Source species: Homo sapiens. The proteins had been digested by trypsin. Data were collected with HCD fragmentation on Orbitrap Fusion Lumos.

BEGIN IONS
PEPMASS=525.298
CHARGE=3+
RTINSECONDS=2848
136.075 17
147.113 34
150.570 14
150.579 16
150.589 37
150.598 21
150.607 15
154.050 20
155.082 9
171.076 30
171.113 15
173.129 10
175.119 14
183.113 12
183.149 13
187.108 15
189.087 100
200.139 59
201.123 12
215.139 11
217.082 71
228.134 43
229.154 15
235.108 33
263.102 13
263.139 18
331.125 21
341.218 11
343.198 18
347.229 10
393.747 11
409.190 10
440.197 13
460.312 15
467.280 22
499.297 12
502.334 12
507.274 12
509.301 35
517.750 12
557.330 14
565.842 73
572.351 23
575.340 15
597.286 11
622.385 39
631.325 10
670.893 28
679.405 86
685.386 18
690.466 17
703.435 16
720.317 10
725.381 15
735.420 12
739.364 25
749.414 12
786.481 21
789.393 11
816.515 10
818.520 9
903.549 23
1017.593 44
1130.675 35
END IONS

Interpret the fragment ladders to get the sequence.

The 3+ precursor at m/z 525.298 corresponds to a neutral mass of 1572.872 Da.

y series from the C-terminal end, starting value H2O + H+ (19.018):
y1 147.113: +128.095 = K
y3 347.229: +200.116 = tentatively L/I + S, or T + V, order unknown
y4 460.312: +113.083 = L/I
y5 575.340: +115.028 = D
y6 703.435: +128.095 = K
y7 816.515: +113.080 = L/I
y8 903.549: +87.034 = S
y9 1017.593: +114.044 = N
y10 1130.675: +113.082 = L/I
Interval from the last y ion to the full peptide (MH+): 443.20 = an unresolved gap

b series, read from the N-terminus, starting from a proton (1.007):
b2 217.082: +216.075 = tentatively D + T, or E + S, order unknown
b3 331.125: +114.043 = N

Given the precursor mass, the b ion at 331.125 and the y ion at 1130.675 break bonds that are 113.09 apart: L/I

Putting the steps together: [216.075 Da]NLLNSLKDL[200.116 Da]K. This is not a full sequence. I and L are not distinguished.

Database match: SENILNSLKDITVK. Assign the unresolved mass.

Gap 216.075 -> SE (216.075)
Gap 200.116 -> TV (200.116)
Peptide mass: 1572.872 Da (calculated).

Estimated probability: 0.99
Peaks accounted for: 189.087 (a(2)), 679.405 (y(12)^2), 565.842 (y(10)^2), 217.082 (b(2)), 200.139 (int NI-CO), 1017.593 (y(9)), 228.134 (int NI), 622.385 (y(11)^2), 1130.675 (y(10)), 509.301 (y(9)^2), 147.113 (y(1)), 670.893 (y(12)-NH3^2), 903.549 (y(8)), 331.125 (b(3)), 703.435 (y(6)), 575.340 (y(5)), 229.154 (y(2)-NH3), 460.312 (y(4)), 557.330 (y(5)-H2O), 735.420 (y(13)-NH3^2), 183.113 (int SL-H2O), 201.123 (int SL), 215.139 (int IT), 341.218 (int NIL), 347.229 (y(3)), 816.515 (y(7)), 173.129 (int SL-CO)